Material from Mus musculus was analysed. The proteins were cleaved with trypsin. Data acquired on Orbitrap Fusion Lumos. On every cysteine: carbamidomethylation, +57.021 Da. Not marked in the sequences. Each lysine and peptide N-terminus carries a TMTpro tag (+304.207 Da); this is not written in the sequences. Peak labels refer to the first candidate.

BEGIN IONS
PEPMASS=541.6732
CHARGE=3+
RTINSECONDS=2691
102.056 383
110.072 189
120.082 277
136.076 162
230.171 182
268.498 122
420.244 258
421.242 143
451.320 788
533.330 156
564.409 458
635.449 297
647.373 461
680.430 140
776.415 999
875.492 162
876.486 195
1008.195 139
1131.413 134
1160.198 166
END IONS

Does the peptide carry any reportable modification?
No modification to report.

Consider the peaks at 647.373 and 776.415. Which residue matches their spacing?
That is a gap of 129.042, so it matches glutamate (E) (residue mass 129.043).

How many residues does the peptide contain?
Length: 9 residues.

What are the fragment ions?
451.32 [y1 +K]; 564.41 [y2 +I]; 635.45 [y3 +A]; 420.24 [b1 +D]; 533.33 [b2 +L]; 647.37 [b3 +N]; 776.42 [b4 +E]; 875.49 [b5 +V]; 102.06 [imm. E]

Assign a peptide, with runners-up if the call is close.
1) DLNEVIAIK (prob. 0.99)

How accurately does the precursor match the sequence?
The m/z should be 541.6706 in theory, so the error is +4.8 ppm.